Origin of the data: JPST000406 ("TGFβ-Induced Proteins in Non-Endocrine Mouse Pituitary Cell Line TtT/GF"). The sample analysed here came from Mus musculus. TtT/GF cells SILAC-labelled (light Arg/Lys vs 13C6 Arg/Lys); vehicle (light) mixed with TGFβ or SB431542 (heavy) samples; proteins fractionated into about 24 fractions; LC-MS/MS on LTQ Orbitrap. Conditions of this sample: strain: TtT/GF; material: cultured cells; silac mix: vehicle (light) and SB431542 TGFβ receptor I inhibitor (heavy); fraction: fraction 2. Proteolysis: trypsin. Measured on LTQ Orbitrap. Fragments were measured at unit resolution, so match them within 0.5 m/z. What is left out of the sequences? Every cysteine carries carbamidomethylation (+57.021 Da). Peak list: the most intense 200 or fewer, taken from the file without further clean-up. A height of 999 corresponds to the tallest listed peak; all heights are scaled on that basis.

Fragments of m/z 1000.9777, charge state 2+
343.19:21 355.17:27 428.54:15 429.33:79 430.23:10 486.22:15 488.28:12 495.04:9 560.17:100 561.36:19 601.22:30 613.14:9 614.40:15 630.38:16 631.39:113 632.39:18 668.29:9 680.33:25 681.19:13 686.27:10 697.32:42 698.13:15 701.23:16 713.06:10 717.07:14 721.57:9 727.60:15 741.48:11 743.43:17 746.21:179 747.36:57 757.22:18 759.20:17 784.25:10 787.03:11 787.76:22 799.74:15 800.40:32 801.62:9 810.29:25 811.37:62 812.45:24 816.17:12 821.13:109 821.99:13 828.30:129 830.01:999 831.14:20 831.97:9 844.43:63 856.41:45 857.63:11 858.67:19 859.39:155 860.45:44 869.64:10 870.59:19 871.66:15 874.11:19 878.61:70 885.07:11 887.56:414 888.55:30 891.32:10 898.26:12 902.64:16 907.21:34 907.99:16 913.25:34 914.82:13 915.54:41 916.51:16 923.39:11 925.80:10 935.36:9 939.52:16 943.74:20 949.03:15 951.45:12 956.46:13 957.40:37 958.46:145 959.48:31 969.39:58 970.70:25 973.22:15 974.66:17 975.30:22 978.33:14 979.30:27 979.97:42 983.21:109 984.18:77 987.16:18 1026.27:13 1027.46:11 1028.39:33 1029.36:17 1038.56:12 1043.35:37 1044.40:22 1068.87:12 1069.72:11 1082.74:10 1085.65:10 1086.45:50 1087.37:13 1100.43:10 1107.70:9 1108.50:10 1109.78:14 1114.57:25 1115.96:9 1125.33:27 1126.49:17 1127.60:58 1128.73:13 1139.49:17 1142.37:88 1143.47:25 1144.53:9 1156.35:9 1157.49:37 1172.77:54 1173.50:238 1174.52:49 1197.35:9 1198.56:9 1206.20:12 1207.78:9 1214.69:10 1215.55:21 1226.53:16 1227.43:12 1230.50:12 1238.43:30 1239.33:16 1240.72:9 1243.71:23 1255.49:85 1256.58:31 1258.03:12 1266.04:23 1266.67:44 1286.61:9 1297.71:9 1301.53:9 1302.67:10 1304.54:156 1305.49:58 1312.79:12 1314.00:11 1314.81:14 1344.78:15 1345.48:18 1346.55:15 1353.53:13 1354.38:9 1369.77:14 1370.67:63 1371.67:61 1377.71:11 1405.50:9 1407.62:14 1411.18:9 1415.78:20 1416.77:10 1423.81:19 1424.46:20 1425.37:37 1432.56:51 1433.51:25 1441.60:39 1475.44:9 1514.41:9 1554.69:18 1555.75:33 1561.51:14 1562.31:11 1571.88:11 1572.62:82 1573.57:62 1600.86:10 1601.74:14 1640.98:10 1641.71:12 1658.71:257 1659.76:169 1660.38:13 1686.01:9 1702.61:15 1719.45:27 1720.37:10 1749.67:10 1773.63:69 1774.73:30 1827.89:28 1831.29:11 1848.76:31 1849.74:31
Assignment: NLDPEQMSQVLDAMFEK[+6.0201] - 0.99
Calculated monoisotopic mass: 1999.9326 Da
Mass error: +4.1 ppm
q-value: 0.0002
Protein match: cAMP-dependent protein kinase type II-beta regulatory subunit (Prkar2b, P31324)
Protein positions: 155-171
Organism: Mus musculus
Peaks accounted for: 343.19 b3 | 560.17 y4 | 561.36 y4 iso1 | 631.39 y5 | 632.39 y5 iso1 | 680.33 b6-NH3 | 681.19 b6-NH3 iso1 | 697.32 b6 | 698.13 b6 iso1 | 746.21 y6 | 747.36 y6 iso1 | 800.40 a7 | 810.29 b7-H2O | 811.37 b7-NH3 | 812.45 b7-NH3 iso1 | 828.30 b7 | 830.01 y14^2+ | 859.39 y7 | 860.45 y7 iso1 | 887.56 y15^2+ | 958.46 y8 | 959.48 y8 iso1 | 1043.35 b9 | 1044.40 b9 iso1 | 1086.45 y9 | 1087.37 y9 iso1 | 1125.33 b10-NH3 | 1126.49 b10-NH3 iso1 | 1142.37 b10 | 1143.47 b10 iso1 | 1173.50 y10 | 1174.52 y10 iso1 | 1238.43 b11-NH3 | 1239.33 b11-NH3 iso1 | 1255.49 b11 | 1256.58 b11 iso1 | 1304.54 y11 | 1305.49 y11 iso1 | 1370.67 b12 | 1371.67 b12 iso1 | 1424.46 b13-NH3 | 1432.56 y12 | 1433.51 y12 iso1 | 1441.60 b13 | 1572.62 b14 | 1573.57 b14 iso1 | 1658.71 y14 | 1659.76 y14 iso1 | 1848.76 b16 | 1849.74 b16 iso1